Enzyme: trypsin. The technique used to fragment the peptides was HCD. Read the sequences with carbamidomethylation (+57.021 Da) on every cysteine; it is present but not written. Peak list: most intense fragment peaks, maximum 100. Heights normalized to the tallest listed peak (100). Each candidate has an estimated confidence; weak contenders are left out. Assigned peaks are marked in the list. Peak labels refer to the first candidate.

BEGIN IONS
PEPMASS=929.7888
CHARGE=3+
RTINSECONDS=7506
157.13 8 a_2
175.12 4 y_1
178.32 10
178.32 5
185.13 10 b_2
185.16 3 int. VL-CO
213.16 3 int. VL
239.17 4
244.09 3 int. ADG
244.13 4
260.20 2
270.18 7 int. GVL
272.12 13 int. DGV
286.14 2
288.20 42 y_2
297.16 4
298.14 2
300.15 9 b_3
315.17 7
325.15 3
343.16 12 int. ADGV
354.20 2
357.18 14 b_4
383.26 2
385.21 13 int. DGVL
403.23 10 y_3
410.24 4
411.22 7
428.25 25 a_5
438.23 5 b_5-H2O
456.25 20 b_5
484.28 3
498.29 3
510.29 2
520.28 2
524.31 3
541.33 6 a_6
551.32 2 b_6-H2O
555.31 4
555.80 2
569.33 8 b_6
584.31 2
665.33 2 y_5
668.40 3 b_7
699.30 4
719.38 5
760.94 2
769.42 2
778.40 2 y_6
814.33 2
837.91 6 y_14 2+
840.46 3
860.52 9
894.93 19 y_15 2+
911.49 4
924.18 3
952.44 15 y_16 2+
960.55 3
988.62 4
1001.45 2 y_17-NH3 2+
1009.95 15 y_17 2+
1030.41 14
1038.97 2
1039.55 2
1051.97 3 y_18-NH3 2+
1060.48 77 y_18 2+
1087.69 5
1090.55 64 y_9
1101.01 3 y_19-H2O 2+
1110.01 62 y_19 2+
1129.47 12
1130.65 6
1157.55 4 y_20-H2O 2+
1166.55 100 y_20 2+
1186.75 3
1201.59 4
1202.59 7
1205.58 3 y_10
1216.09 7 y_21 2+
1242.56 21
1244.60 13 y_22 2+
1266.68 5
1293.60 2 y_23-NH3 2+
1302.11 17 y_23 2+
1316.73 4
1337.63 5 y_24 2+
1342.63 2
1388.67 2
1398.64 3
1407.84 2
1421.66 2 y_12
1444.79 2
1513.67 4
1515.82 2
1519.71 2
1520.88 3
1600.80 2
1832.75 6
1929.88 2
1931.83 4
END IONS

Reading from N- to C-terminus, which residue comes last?
R (arginine).

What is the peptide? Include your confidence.
LADGVLVTDDNPRSEDPSQIFDDIR - 99%